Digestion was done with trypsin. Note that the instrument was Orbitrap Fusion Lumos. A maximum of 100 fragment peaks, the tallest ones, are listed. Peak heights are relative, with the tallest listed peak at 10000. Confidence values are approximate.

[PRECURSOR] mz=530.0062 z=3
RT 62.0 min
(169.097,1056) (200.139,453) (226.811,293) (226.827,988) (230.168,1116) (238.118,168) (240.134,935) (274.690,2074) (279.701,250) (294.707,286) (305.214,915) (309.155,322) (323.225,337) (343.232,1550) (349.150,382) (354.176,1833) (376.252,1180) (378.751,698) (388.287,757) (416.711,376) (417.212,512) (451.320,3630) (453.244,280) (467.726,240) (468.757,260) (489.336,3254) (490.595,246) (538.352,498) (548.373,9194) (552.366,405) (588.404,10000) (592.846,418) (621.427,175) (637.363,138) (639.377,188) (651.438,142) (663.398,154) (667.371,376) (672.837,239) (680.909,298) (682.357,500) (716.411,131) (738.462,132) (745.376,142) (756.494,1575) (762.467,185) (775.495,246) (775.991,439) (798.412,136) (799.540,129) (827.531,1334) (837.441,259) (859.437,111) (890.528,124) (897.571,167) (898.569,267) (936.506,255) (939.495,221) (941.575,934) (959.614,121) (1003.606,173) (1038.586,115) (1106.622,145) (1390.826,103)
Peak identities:
m/z 588.404: b3
m/z 548.373: y2
m/z 451.320: y1
m/z 489.336: b2
m/z 274.690: y2++
m/z 354.176: internal-PAAN
m/z 756.494: b5
m/z 827.531: b6
m/z 376.252: b1
m/z 169.097: internal-PA
m/z 240.134: internal-PAA
m/z 941.575: b7
m/z 305.214: cleaved tag
m/z 453.244: internal-PAANV
m/z 799.540: a6
Likeliest peptide: (+304.21)-AIVPAANVPK(+304.21)
Match confidence: 0.99
Modified residues: a TMTpro tag on the N-terminus and a TMTpro tag on K10; Intensity explained: 70%; Cleavages seen: 8 of 9; Measured neutral mass: 1586.997 Da